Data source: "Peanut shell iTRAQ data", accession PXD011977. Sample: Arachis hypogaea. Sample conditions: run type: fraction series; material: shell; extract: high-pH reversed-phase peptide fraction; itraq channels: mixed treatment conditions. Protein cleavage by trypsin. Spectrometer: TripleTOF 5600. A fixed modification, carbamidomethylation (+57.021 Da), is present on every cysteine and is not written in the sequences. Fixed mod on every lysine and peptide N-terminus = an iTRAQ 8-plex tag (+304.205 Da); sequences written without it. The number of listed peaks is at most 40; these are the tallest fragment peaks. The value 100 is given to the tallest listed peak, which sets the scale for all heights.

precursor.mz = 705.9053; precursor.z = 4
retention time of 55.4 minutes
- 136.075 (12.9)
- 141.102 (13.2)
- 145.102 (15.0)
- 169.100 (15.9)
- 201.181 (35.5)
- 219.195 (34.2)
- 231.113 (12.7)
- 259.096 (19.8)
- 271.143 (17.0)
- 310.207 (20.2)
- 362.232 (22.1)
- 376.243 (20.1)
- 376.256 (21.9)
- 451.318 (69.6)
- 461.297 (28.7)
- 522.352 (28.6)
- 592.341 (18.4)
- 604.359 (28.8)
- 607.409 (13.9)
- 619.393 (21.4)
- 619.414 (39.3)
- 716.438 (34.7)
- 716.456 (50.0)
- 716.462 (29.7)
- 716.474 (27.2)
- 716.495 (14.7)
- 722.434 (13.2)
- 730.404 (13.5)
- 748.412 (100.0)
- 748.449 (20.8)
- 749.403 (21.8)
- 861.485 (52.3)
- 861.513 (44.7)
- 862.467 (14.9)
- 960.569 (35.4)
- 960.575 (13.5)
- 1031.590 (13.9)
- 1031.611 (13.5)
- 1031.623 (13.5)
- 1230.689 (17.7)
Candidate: ALDSGIVAQAALDVFTVEPPAK (0.99)
Molecular formula: C114[13C]14H210N30[15N]2O38 | Calculated mass: 2819.5894 Da | Precursor error: +0.9 ppm | Bond coverage: 11 of 21 | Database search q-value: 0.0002 | Source protein: D-3-phosphoglycerate dehydrogenase (Ahy_B09g099960, A0A444XV99) | Species: Arachis hypogaea | Neutral mass: 2819.592 Da | Order not fixed by the main ion series: L2-D3, S4-G5, Q9-A10, A11-E18
Peak identities:
- 451.318: y1 +K
- 522.352: y2 +A
- 619.414: y3 +P
- 310.207: y3^2
- 716.462: y4 +P
- 376.256: b1 +A
- 604.359: b3 +LD
- 748.412: b5 +SG
- 861.485: b6 +I
- 960.569: b7 +V
- 1031.611: b8 +A
- 1230.689: b10 +QA
- 730.404: b5-H2O